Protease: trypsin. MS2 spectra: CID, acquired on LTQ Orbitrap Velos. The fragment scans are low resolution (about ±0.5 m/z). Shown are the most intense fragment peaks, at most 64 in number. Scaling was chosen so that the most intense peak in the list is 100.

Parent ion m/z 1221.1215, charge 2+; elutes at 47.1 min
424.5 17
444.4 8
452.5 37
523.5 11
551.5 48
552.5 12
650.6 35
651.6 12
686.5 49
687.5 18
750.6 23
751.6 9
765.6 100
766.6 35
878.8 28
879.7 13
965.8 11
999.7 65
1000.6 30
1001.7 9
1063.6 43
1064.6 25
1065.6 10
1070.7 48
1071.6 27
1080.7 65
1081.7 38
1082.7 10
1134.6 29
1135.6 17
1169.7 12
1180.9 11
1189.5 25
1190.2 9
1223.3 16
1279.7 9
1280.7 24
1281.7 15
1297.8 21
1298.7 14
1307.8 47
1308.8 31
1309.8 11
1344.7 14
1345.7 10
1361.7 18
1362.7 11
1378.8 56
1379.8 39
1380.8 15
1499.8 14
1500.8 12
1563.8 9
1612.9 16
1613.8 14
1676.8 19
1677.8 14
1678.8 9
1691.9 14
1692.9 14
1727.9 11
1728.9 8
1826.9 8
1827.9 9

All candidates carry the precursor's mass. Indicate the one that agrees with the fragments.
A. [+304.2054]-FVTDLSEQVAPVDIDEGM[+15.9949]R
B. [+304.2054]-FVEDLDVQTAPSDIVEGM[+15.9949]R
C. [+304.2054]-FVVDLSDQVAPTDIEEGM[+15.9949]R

[+304.2054]-FVVDLSDQVAPTDIEEGM[+15.9949]R, labeled C. Match counts for b and y ions: 3 for A, 2 for B and 16 for C.

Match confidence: highly likely
Identified fragments:
750.6 → y6+
1063.6 → y9+
1134.6 → y10+
1361.7 → y12+
1563.8 → y14+
1676.8 → y15+
452.5 → b1+
551.5 → b2+
650.6 → b3+
765.6 → b4+
878.8 → b5+
965.8 → b6+
1080.7 → b7+
1307.8 → b9+
1378.8 → b10+
1691.9 → b13+
424.5 → a1+
523.5 → a2+
552.5 → b2+ M+1
651.6 → b3+ M+1
751.6 → y6+ M+1
766.6 → b4+ M+1
879.7 → b5+ M+1
1064.6 → y9+ M+1
1081.7 → b7+ M+1
1135.6 → y10+ M+1
1308.8 → b9+ M+1
1362.7 → y12+ M+1
1379.8 → b10+ M+1
1677.8 → y15+ M+1
1692.9 → b13+ M+1